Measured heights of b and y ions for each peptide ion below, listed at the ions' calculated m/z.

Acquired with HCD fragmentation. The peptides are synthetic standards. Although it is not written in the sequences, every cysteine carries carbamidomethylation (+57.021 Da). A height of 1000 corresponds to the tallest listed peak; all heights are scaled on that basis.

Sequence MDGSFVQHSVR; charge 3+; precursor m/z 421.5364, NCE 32
	'175.119' '340' (y1)
	'247.075' '130' (b2)
	'249.643' '90' (y4 2+)
	'274.187' '100' (y2)
	'304.096' '20' (b3)
	'313.672' '50' (y5 2+)
	'361.219' '430' (y3)
	'363.206' '200' (y6 2+)
	'436.741' '170' (y7 2+)
	'480.257' '140' (y8 2+)
	'498.278' '860' (y4)
	'508.767' '160' (y9 2+)
	'566.281' '130' (y10 2+)
	'626.337' '1000' (y5)
	'725.405' '550' (y6)
	'872.474' '170' (y7)
	'959.506' '40' (y8)

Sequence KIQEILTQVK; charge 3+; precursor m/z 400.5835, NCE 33
	'147.113' '240' (y1)
	'238.147' '20' (y4 2+)
	'242.186' '100' (b2)
	'246.181' '430' (y2)
	'250.147' '20' (b4 2+)
	'294.689' '20' (y5 2+)
	'370.245' '210' (b3)
	'374.240' '130' (y3)
	'475.287' '1000' (y4)
	'499.287' '620' (b4)
	'588.372' '710' (y5)
	'612.372' '250' (b5)
	'701.456' '30' (y6)
	'725.456' '10' (b6)

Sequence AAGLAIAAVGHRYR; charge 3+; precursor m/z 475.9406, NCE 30
	'143.081' '160' (b2)
	'175.119' '40' (y1)
	'200.103' '150' (b3)
	'313.187' '80' (b4)
	'338.182' '30' (y2)
	'384.224' '30' (b5)
	'394.220' '20' (y6 2+)
	'429.738' '50' (y7 2+)
	'465.257' '240' (y8 2+)
	'521.799' '410' (y9 2+)
	'557.317' '970' (y10 2+)
	'613.859' '130' (y11 2+)
	'642.370' '1000' (y12 2+)
	'677.889' '160' (y13 2+)
	'688.364' '20' (y5)

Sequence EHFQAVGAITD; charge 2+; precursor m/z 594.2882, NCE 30
	'134.045' '60' (y1)
	'235.092' '1000' (y2)
	'267.109' '90' (b2)
	'348.177' '50' (y3)
	'385.185' '70' (b7 2+)
	'414.177' '70' (b3)
	'420.704' '60' (b8 2+)
	'476.235' '10' (y5)
	'477.246' '10' (b9 2+)
	'527.769' '90' (b10 2+)
	'542.236' '80' (b4)
	'575.304' '10' (y6)
	'613.273' '180' (b5)
	'712.341' '230' (b6)
	'769.363' '220' (b7)
	'840.400' '790' (b8)
	'953.484' '320' (b9)

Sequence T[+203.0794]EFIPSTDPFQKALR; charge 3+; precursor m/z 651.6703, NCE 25
	'175.119' '20' (y1)
	'359.240' '20' (y3)
	'430.261' '40' (y7 2+)
	'630.341' '1000' (y11 2+)
	'686.883' '130' (y12 2+)
	'760.417' '210' (y13 2+)
	'824.938' '10' (y14 2+)
	'859.515' '150' (y7)
	'974.542' '20' (y8)
	'1075.589' '20' (y9)
	'1162.621' '30' (y10)
	'1259.674' '540' (y11)

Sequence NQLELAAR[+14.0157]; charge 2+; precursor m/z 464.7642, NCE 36
	'189.135' '420' (y1)
	'243.109' '480' (b2)
	'260.172' '150' (y2)
	'331.209' '440' (y3)
	'356.193' '70' (b3)
	'444.293' '680' (y4)
	'573.336' '1000' (y5)
	'686.420' '870' (y6)
	'814.478' '10' (y7)

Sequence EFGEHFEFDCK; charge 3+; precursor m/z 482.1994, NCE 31
	'147.113' '150' (y1)
	'277.118' '50' (b2)
	'307.143' '660' (y2)
	'422.170' '300' (y3)
	'423.179' '30' (y6 2+)
	'491.708' '630' (y7 2+)
	'556.229' '70' (y8 2+)
	'569.239' '390' (y4)
	'584.740' '1000' (y9 2+)
	'600.241' '160' (b5)
	'658.274' '90' (y10 2+)
	'698.281' '240' (y5)
	'747.310' '60' (b6)
	'845.350' '400' (y6)
	'982.409' '60' (y7)

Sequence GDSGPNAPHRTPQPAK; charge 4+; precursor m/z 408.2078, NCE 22
	'147.113' '20' (y1)
	'173.056' '160' (b2)
	'260.088' '20' (b3)
	'315.203' '20' (y3)
	'344.530' '20' (y9 3+)
	'438.574' '1000' (y12 3+)
	'457.581' '420' (y13 3+)
	'467.764' '20' (y8 2+)
	'486.592' '570' (y14 3+)
	'516.291' '200' (y9 2+)
	'551.809' '70' (y10 2+)
	'608.831' '100' (y11 2+)
	'657.357' '120' (y12 2+)
	'685.868' '20' (y13 2+)

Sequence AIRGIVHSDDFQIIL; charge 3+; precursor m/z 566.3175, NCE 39
	'132.102' '170' (y1)
	'185.128' '90' (b2)
	'245.186' '70' (y2)
	'341.230' '20' (b3)
	'374.235' '120' (b7 2+)
	'417.751' '70' (b8 2+)
	'475.264' '170' (b9 2+)
	'511.335' '50' (b5)
	'532.778' '1000' (b10 2+)
	'606.312' '230' (b11 2+)
	'610.404' '210' (b6)
	'670.341' '180' (b12 2+)
	'747.462' '110' (b7)
	'834.494' '20' (b8)
	'949.521' '20' (b9)
	'1064.548' '70' (b10)
	'1211.617' '30' (b11)

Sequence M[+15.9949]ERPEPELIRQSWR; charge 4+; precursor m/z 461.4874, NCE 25
	'175.119' '50' (y1)
	'217.097' '20' (b3 2+)
	'277.085' '20' (b2)
	'320.191' '20' (y7 3+)
	'330.145' '170' (b5 2+)
	'366.699' '30' (y5 2+)
	'378.671' '40' (b6 2+)
	'395.556' '500' (y9 3+)
	'423.241' '240' (y6 2+)
	'433.186' '50' (b3)
	'443.192' '30' (b7 2+)
	'448.230' '30' (y3)
	'470.921' '40' (y11 3+)
	'479.783' '500' (y7 2+)
	'522.955' '170' (y12 3+)
	'544.304' '330' (y8 2+)
	'565.969' '260' (y13 3+)
	'576.289' '20' (y4)
	'592.830' '1000' (y9 2+)
	'657.352' '30' (y10 2+)
	'659.282' '170' (b5)
	'705.878' '60' (y11 2+)
	'885.377' '20' (b7)

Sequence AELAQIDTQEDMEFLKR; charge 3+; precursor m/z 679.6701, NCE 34
	'175.119' '511' (y1)
	'201.087' '1000' (b2)
	'303.214' '128' (y2)
	'314.171' '351' (b3)
	'385.208' '96' (b4)
	'416.298' '96' (y3)
	'563.366' '181' (y4)
	'598.292' '96' (y9 2+)
	'648.816' '181' (y10 2+)
	'692.409' '223' (y5)
	'706.330' '234' (y11 2+)
	'762.872' '234' (y12 2+)
	'823.449' '383' (y6)
	'862.420' '149' (y14 2+)
	'918.962' '53' (y15 2+)
	'938.476' '340' (y7)
	'983.483' '181' (y16 2+)
	'1067.519' '468' (y8)
	'1195.578' '266' (y9)
	'1296.625' '170' (y10)
	'1411.652' '415' (y11)
	'1524.736' '138' (y12)

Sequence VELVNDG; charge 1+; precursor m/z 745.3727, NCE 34
	'191.066' '20' (y2)
	'229.118' '740' (b2)
	'305.109' '180' (y3)
	'342.202' '1000' (b3)
	'404.178' '90' (y4)
	'441.271' '110' (b4)
	'517.262' '50' (y5)
	'555.314' '20' (b5)
	'670.341' '20' (b6)

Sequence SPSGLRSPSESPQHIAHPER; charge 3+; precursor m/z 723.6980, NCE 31
	'175.119' '90' (y1)
	'185.092' '40' (b2)
	'401.214' '120' (y3)
	'430.230' '80' (y7 2+)
	'499.749' '30' (b10 2+)
	'538.273' '80' (y4)
	'542.786' '100' (y9 2+)
	'586.302' '70' (y10 2+)
	'591.791' '20' (b12 2+)
	'609.310' '230' (y5)
	'655.820' '20' (b13 2+)
	'685.363' '20' (b7)
	'722.394' '150' (y6)
	'724.350' '1000' (b14 2+)
	'780.892' '50' (b15 2+)
	'786.382' '10' (y14 2+)
	'816.410' '60' (b16 2+)
	'859.453' '100' (y7)
	'884.940' '20' (b17 2+)
	'987.512' '20' (y8)
	'993.001' '20' (y18 2+)
	'997.988' '30' (b19 2+)
	'998.490' '120' (b10)
	'1041.527' '10' (y19 2+)
	'1084.565' '20' (y9)
	'1085.522' '100' (b11)
	'1310.634' '110' (b13)